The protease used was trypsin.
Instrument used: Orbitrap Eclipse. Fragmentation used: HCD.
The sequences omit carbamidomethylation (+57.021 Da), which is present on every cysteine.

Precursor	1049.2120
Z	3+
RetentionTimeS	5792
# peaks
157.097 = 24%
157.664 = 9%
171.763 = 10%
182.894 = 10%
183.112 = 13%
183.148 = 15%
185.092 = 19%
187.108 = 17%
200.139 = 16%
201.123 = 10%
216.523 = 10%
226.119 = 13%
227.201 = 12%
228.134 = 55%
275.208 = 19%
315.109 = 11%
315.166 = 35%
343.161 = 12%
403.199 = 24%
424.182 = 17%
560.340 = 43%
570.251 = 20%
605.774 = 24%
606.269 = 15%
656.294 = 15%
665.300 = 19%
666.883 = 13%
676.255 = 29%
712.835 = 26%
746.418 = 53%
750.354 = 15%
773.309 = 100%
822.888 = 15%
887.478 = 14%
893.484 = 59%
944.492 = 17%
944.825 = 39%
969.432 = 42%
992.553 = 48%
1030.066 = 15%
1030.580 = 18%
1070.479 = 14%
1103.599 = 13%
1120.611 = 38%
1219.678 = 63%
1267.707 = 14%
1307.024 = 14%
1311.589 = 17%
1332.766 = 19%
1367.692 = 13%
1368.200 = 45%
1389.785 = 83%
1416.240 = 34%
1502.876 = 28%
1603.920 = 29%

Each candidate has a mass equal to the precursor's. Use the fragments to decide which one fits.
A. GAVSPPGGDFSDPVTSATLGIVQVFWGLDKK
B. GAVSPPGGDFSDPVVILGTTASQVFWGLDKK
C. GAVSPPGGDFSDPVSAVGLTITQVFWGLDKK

A fits best.

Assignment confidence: near certain, 99%
Marked peaks: 275.208 is y2; 560.340 is y5; 746.418 is y6; 893.484 is y7; 992.553 is y8; 1120.611 is y9; 1219.678 is y10; 1332.766 is y11; 666.883 is y11++; 1389.785 is y12; 1502.876 is y13; 1603.920 is y14; 1367.692 is y26++; 1416.240 is y27++; 228.134 is b3; 315.166 is b4; 187.108 is y3-NH3++; 1103.599 is y9-NH3; 200.139 is a3; 157.097 is int(SP-CO); 183.112 is int(VT-H2O); 185.092 is int(SP); 201.123 is int(VT); 424.182 is int(PPGGD)